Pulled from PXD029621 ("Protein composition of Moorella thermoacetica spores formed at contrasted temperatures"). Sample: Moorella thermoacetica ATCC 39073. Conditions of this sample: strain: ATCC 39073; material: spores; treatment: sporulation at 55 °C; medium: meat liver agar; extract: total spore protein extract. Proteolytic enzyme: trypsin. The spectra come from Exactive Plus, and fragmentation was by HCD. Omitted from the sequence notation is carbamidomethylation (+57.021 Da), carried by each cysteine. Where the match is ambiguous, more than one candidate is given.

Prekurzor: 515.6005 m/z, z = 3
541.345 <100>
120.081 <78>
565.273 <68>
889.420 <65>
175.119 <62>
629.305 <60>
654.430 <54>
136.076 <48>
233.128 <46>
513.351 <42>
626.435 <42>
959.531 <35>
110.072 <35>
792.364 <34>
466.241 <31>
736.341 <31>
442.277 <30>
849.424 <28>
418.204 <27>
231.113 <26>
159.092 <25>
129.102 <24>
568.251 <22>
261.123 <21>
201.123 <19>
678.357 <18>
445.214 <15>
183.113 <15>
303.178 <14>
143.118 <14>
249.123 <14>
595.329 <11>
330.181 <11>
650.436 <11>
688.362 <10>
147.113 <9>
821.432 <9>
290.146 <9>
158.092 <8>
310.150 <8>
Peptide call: EFATHPALIFQDR, near certain
PTMs: none
Share of listed intensity explained: 36%
Protein: AMP-dependent synthetase and ligase (Moth_0503, Q2RL56)
Organism: Moorella thermoacetica
Observed mass: 1543.780 Da
Order taken from the database: E1-H5, P6-L8
Peaks accounted for:
541.345 <100> [n/a]
120.081 <78> [immonium F]
565.273 <68> [y4]
889.420 <65> [n/a]
175.119 <62> [y1]
629.305 <60> [n/a]
654.430 <54> [n/a]
136.076 <48> [n/a]
233.128 <46> [n/a]
513.351 <42> [n/a]
626.435 <42> [n/a]
959.531 <35> [y8]
110.072 <35> [immonium H]
792.364 <34> [n/a]
466.241 <31> [n/a]
736.341 <31> [b7-H2O]
442.277 <30> [n/a]
849.424 <28> [b8-H2O]
418.204 <27> [y3]
231.113 <26> [n/a]
159.092 <25> [n/a]
129.102 <24> [n/a]
568.251 <22> [b5-H2O]
261.123 <21> [n/a]
201.123 <19> [n/a]
678.357 <18> [y5]
445.214 <15> [n/a]
183.113 <15> [n/a]
303.178 <14> [n/a]
143.118 <14> [n/a]
249.123 <14> [a2]
595.329 <11> [n/a]
330.181 <11> [n/a]
650.436 <11> [n/a]
688.362 <10> [n/a]
147.113 <9> [n/a]
821.432 <9> [n/a]
290.146 <9> [y2]
158.092 <8> [y1-NH3]
310.150 <8> [int(ATH)]
Apparently also in the isolation window: RITAVIPYYGYAR, charge 3, m/z 514.95; its peaks: 442.277 [b4]; 466.241 [y4]; 541.345 [b5]; 629.305 [y5]; 654.430 [b6]; 792.364 [y6]; 889.420 [y7]